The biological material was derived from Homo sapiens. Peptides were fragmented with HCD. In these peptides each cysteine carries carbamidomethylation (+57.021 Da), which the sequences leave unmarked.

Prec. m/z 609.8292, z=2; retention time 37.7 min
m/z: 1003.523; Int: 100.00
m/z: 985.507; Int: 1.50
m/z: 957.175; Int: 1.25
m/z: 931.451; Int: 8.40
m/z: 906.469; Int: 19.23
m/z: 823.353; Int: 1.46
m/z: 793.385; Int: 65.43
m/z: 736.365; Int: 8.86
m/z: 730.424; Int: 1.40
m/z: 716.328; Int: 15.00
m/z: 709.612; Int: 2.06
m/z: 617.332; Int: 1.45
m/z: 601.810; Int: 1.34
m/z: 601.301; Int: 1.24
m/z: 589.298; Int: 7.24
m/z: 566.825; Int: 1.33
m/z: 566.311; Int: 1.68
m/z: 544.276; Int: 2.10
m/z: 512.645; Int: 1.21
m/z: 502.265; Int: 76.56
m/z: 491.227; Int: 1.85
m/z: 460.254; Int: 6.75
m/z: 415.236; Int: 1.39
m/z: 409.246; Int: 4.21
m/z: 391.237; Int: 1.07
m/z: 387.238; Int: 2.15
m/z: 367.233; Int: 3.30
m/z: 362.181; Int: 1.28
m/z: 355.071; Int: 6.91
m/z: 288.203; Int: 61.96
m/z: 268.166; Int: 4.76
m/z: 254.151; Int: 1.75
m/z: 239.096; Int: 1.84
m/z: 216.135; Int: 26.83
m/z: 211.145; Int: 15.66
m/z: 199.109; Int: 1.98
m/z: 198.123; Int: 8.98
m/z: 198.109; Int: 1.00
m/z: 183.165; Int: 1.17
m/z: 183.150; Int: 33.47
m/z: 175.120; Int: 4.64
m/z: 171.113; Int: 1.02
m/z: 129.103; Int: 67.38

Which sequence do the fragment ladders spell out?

The precursor is at m/z 609.8292, its charge is 2+, and its neutral mass is 1217.644 Da.

y ladder (C-terminus first), start = water + proton (19.018):
y1 175.120: +156.102 = R
y2 288.203: +113.083 = L/I
y4 460.254: +172.051 = a gap consistent with D + G
y5 589.298: +129.044 = E
y6 736.365: +147.067 = F
y7 793.385: +57.020 = G
y8 906.469: +113.084 = L/I
y9 1003.523: +97.054 = P
Taking the last y ion from MH+ leaves 215.13 = a gap consistent with K + S

b-ion ladder, read starting at the N-terminus, from a single proton (1.007):
b2 216.135: +215.128 = a gap consistent with K + S
b? 931.451: +715.316 = a gap that this step does not resolve
The last b ion falls 269.19 short of MH+ minus water, which corresponds to a gap consistent with L/I + R

Combined: <gap 215.128>PLGFE<gap 172.051>LR. These steps give only the mass of each gap. Any L could be I.

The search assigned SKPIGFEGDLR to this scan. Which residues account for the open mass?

Gap 215.128 -> SK (215.127)
Gap 172.051 -> GD (172.048)
The peptide's calculated mass is 1217.640 Da.

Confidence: near certain, 99%
Assigned peaks: {"y1": 175.120, "y2": 288.203, "y4": 460.254, "y5": 589.298, "y6": 736.365, "y7": 793.385, "y8": 906.469, "y9": 1003.523, "y9(2+)": 502.265, "y10(2+)": 566.311, "b2": 216.135, "b9": 931.451, "y9-H2O": 985.507, "b2-H2O": 198.123, "b2-NH3": 199.109, "b4-NH3": 409.246, "internal IG": 171.113, "internal PI-CO": 183.150, "internal PI": 211.145, "internal PIG": 268.166, "internal PIGF": 415.236, "internal PIGFE": 544.276, "internal PIGFEG": 601.301}